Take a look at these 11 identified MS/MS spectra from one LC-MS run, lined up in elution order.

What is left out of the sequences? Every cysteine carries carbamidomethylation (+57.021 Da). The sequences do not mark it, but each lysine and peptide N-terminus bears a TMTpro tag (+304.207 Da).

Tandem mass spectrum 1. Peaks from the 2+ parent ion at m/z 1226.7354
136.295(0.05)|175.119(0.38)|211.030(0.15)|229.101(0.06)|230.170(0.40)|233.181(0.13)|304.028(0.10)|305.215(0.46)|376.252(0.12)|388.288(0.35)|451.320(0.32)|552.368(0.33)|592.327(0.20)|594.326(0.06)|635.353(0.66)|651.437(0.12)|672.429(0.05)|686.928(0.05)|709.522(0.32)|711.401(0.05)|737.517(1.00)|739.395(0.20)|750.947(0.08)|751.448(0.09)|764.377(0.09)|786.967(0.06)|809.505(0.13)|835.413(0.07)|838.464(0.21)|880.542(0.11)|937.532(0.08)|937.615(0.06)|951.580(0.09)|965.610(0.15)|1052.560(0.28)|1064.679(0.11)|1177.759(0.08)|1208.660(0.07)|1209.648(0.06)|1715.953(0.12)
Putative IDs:
1. KPMVLGHEAAGTVTK isolated at M+1 (confident)
Order not shown by the fragments: P2-M3, G6-E8, G11-T12
Fragment ions:
whole tag 305.22
y1+ 451.32
y2+ 552.37
y3+ 651.44
a1+ 709.52
b1+ 737.52
b8++ 750.95
b8++ isotope 751.45
y5+ 809.51
y6+ 880.54
a3+ 937.62
y7+ 951.58
b3+ 965.61
b4+ 1064.68
b5+ 1177.76

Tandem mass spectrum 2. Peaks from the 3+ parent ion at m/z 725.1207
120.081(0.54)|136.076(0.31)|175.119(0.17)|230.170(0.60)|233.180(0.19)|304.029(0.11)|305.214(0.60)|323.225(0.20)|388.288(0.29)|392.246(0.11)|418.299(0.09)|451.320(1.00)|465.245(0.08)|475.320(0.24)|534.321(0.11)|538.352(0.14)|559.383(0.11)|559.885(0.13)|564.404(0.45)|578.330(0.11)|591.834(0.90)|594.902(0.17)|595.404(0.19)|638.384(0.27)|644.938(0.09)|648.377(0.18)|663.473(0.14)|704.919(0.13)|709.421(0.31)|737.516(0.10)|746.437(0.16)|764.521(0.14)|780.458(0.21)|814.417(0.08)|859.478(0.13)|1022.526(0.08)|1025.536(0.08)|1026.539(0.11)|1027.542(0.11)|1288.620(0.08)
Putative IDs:
1. KQSDDILTVLK isolated at M+1 (confident)
Order not shown by the fragments: Q2-D4
Fragment ions:
whole tag 305.21
y1+ 451.32
b4++ 534.32
y2+ 564.40
b5++ 591.83
b6++ 648.38
y3+ 663.47
b7++ 704.92
y10-H2O++ 709.42
b1+ 737.52
b8-H2O++ 746.44
y4+ 764.52

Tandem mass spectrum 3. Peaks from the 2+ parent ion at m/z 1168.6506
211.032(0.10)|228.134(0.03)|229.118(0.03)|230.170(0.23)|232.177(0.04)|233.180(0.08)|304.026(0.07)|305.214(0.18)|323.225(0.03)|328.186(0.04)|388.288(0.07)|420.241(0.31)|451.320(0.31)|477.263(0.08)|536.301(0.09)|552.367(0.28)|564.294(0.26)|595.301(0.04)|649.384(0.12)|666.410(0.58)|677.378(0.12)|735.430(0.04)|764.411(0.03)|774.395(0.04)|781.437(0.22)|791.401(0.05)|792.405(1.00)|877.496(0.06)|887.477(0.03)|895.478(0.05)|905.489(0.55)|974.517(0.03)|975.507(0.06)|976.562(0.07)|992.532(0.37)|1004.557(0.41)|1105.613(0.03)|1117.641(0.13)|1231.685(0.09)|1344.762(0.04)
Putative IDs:
1. DGSIDLVINLPNN[Deamidated]NTK (confident)
Order not shown by the fragments: none
Fragment ions:
IN internal 228.13
ID internal 229.12
whole tag 305.21
DLV internal 328.19
b1+ 420.24
y1+ 451.32
b2+ 477.26
a3+ 536.30
y2+ 552.37
b3+ 564.29
y3-NH3+ 649.38
y3+ 666.41
b4+ 677.38
y4-NH3+ 764.41
b5-H2O+ 774.40
y4+ 781.44
b5+ 792.41
a6+ 877.50
b6-H2O+ 887.48
y5+ 895.48
b6+ 905.49
y6-H2O+ 974.52
y6-NH3+ 975.51
a7+ 976.56
y6+ 992.53
b7+ 1004.56
y7+ 1105.61
b8+ 1117.64
b9+ 1231.69
b10+ 1344.76

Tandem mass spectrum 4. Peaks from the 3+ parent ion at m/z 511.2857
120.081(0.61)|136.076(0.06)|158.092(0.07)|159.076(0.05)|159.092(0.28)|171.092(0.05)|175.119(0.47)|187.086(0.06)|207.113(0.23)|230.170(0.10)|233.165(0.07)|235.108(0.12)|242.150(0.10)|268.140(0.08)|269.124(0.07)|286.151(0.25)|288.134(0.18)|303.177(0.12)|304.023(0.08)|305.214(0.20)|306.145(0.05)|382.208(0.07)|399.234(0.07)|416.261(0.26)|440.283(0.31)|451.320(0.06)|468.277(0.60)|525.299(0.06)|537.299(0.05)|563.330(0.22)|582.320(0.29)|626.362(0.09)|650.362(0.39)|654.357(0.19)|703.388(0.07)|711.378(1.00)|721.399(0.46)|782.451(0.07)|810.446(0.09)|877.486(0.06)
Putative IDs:
1. YWGVASFLQR isolated at M+1 (confident)
Order not shown by the fragments: none
Fragment ions:
immonium F 120.08
immonium Y 136.08
y1-NH3+ 158.09
AS internal 159.08
immonium W 159.09
y1+ 175.12
SF-CO internal 207.11
SF internal 235.11
LQ internal 242.15
y2-NH3+ 286.15
ASF-H2O internal 288.13
y2+ 303.18
whole tag 305.21
ASF internal 306.15
y3-NH3+ 399.23
y3+ 416.26
a1+ 440.28
b1+ 468.28
y4+ 563.33
a2+ 626.36
y5+ 650.36
b2+ 654.36
y6-H2O+ 703.39
b3+ 711.38
y6+ 721.40
a4+ 782.45
b4+ 810.45
y8+ 877.49

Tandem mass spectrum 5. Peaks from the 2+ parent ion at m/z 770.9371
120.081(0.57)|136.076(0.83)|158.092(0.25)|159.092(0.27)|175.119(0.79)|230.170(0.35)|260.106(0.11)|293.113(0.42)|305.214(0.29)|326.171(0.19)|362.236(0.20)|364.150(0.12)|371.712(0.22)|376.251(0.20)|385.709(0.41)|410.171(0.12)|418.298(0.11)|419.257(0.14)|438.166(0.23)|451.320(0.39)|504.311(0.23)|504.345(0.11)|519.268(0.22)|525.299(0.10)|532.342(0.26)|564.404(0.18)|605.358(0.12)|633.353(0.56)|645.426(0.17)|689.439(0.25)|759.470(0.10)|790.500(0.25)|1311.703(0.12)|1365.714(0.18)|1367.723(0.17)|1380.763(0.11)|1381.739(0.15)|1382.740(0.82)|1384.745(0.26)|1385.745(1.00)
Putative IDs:
1. GGLLNSFMQLR isolated at M+1 (confident)
Order not shown by the fragments: S6-L10
Fragment ions:
immonium F 120.08
y1-NH3+ 158.09
y1+ 175.12
whole tag 305.21
b1+ 362.24
b2+ 419.26
a3+ 504.35
b3+ 532.34
b4+ 645.43
b5+ 759.47

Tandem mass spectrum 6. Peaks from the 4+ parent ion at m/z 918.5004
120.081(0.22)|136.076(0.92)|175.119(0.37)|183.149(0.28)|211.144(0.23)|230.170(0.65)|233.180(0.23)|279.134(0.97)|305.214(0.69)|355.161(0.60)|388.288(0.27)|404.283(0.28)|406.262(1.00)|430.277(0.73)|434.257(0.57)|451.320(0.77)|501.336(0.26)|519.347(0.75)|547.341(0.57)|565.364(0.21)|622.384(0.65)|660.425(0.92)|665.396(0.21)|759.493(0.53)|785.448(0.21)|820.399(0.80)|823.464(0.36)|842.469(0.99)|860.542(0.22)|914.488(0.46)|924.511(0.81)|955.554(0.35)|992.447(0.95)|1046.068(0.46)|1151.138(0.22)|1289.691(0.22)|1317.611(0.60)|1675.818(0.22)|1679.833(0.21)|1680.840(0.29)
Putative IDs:
1. ELLVTYGEDTADRPLLPIYNHLGYGNK isolated at M+1 (confident)
Order not shown by the fragments: Y6-L16, P17-I18, Y19-N20
Fragment ions:
immonium Y 136.08
PL-CO internal 183.15
PL internal 211.14
whole tag 305.21
a1+ 406.26
b1+ 434.26
y1+ 451.32
a2+ 519.35
b2+ 547.34
y2+ 565.36
y3+ 622.38
b3+ 660.43
b4+ 759.49
y4+ 785.45
y5+ 842.47
b5+ 860.54
y6+ 955.55
b16++ 1046.07
b18++ 1151.14
b20++ 1289.69

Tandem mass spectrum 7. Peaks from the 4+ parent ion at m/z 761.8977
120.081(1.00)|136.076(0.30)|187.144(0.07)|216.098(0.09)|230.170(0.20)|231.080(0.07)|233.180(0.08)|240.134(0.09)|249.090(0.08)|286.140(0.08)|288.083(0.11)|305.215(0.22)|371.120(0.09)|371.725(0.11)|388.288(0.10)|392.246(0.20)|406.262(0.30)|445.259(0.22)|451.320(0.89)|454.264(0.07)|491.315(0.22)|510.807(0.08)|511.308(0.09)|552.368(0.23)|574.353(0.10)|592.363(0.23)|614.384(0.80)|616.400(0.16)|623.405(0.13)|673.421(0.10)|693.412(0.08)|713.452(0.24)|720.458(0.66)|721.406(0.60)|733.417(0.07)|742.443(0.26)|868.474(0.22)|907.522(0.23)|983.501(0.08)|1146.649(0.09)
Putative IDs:
1. SVTEFN[Deamidated]GDTITNTM[Oxidation]TLGDIVYK (probable)
Order not shown by the fragments: G7-I19
Fragment ions:
immonium F 120.08
immonium Y 136.08
TN internal 216.10
TM[Oxidation]-H2O internal 231.08
TM[Oxidation] internal 249.09
LGD internal 286.14
N[Deamidated]GD internal 288.08
whole tag 305.22
b1+ 392.25
y1+ 451.32
b2+ 491.32
b3-H2O+ 574.35
b3+ 592.36
y2+ 614.38
a4+ 693.41
y3+ 713.45
b4+ 721.41
b5+ 868.47
b6+ 983.50

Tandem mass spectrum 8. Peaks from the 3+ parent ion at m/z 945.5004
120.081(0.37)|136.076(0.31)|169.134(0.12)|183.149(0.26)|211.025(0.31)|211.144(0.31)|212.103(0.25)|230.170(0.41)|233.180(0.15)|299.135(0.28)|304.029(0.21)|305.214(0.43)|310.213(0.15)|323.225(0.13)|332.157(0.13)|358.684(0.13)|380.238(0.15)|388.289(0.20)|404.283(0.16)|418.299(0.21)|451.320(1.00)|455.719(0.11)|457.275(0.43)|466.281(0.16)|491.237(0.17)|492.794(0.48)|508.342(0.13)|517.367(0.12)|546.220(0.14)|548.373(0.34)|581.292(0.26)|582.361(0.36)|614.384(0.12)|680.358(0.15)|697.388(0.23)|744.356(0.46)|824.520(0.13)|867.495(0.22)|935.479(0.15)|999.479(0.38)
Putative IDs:
1. M[Oxidation]EYPSAPLVIGNTCLGLDMK isolated at M+1 (probable)
Order not shown by the fragments: M1-E2, P4-A6, P7-L15, G16-L17
Fragment ions:
immonium Y 136.08
whole tag 305.21
PLV internal 310.21
y1+ 451.32
b2+ 581.29
y2+ 582.36
y3-NH3+ 680.36
y3+ 697.39
b3+ 744.36
y5+ 867.50
b6-CH4SO+ 935.48
b6+ 999.48

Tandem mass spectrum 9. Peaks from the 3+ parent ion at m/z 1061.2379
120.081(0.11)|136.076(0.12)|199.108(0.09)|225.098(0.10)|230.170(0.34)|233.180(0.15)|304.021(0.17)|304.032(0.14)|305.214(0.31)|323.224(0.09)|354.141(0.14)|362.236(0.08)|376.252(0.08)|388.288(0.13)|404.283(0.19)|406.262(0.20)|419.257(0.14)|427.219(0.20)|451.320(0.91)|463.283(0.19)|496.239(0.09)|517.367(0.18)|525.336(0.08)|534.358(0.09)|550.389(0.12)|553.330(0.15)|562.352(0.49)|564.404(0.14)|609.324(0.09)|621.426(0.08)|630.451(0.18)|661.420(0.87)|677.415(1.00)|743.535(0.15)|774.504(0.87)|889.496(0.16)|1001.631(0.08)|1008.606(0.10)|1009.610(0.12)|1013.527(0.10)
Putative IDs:
1. GTVVIPTLDSLLYDSHEFPDPEK isolated at M+1 (probable)
Order not shown by the fragments: P6-F18, P19-D20, P21-E22
Fragment ions:
immonium F 120.08
immonium Y 136.08
PT internal 199.11
SH internal 225.10
whole tag 305.21
SHE internal 354.14
b1+ 362.24
PTLD internal 427.22
y1+ 451.32
b2+ 463.28
a3+ 534.36
b3+ 562.35
b4+ 661.42
y3+ 677.42
b5+ 774.50
y5+ 889.50

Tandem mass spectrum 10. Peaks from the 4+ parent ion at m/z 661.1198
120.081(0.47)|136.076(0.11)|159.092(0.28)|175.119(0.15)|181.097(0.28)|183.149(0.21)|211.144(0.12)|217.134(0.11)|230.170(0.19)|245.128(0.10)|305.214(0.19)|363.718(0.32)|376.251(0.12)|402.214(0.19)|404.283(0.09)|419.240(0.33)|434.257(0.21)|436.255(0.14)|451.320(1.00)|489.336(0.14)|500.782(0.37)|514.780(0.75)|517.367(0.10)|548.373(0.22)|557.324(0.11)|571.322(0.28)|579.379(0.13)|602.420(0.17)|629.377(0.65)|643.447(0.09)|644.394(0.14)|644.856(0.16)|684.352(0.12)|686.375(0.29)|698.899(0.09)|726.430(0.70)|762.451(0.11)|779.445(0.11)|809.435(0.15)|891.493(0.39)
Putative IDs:
1. ALLCEHLFTLDPTVPPLPFR isolated at M+1 (confident)
Order not shown by the fragments: T9-D11, P12-V14, P16-L17, P18-F19
Fragment ions:
immonium F 120.08
y1+ 175.12
PL-CO internal 183.15
PL internal 211.14
PF-CO internal 217.13
PF internal 245.13
whole tag 305.21
y6++ 363.72
b1+ 376.25
y3-NH3+ 402.21
y3+ 419.24
b2+ 489.34
b6++ 514.78
b7++ 571.32
b3+ 602.42
y5+ 629.38
b8++ 644.86
b9-H2O++ 686.38
y6+ 726.43
b4+ 762.45
b11++ 809.44
b5+ 891.49

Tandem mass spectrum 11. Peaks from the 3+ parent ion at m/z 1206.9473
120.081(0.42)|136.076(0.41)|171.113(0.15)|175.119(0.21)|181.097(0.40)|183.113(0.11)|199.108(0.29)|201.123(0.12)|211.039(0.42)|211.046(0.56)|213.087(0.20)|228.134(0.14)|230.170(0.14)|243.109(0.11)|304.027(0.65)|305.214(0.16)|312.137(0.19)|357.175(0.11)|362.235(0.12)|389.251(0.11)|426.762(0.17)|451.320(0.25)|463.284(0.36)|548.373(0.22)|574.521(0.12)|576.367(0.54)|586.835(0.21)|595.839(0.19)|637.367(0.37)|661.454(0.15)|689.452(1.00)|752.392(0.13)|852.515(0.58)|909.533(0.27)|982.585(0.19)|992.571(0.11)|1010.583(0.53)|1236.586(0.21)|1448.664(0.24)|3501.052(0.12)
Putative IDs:
1. GTLLYGTPTMFVDILNQPDFSSYDFTTIR isolated at M+2 (probable)
Order not shown by the fragments: P8-Q17, P18-D19, F20-Y23, F25-T26, T27-I28
Fragment ions:
immonium F 120.08
immonium Y 136.08
TP-CO internal 171.11
y1+ 175.12
TP-H2O internal 181.10
TP internal 199.11
PD internal 213.09
LN internal 228.13
NQ internal 243.11
whole tag 305.21
GTPT internal 357.18
b1+ 362.24
y3+ 389.25
b2+ 463.28
a3+ 548.37
b3+ 576.37
y5+ 637.37
a4+ 661.45
b4+ 689.45
y6+ 752.39
b5+ 852.52
b6+ 909.53
a7+ 982.59
b7-H2O+ 992.57
b7+ 1010.58
y10+ 1236.59
y12+ 1448.66

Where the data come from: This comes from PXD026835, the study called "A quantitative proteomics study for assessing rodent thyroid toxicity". Biological source: Rattus norvegicus. Protein cleavage by trypsin. Mass spectrometer Q Exactive HF, fragmentation HCD.